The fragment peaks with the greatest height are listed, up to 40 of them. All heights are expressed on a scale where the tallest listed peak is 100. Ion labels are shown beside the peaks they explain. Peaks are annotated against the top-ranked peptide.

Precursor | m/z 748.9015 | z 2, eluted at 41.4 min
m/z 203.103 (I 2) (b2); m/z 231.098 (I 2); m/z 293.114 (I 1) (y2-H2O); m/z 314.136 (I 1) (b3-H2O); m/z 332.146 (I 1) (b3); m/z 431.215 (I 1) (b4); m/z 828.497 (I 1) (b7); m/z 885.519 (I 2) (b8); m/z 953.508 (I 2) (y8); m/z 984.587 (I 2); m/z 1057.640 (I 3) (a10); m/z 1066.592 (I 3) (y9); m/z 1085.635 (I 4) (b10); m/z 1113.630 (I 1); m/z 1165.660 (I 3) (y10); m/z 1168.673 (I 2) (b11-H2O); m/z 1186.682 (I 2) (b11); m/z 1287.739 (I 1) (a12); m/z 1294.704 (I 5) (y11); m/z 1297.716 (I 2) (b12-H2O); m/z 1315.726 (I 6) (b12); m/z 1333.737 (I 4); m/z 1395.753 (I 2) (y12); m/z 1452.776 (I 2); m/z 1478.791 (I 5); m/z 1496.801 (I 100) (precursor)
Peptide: TTEVIRKGSITEY
P(correct): 0.99
Modified residues: none | Elemental formula: C65H109N17O23 | Mass error: +0.1 ppm | Cleavages seen: 10 of 12 | Observed mass: 1495.788 Da

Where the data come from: Taxonomy: Homo sapiens. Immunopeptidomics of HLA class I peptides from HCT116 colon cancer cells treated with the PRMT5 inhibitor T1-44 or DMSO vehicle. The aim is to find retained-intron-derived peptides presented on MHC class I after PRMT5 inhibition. Sample details: strain: HCT116; material: colon cancer cells. Enzyme field: none; sample not digested. Source instrument: Orbitrap Fusion Lumos.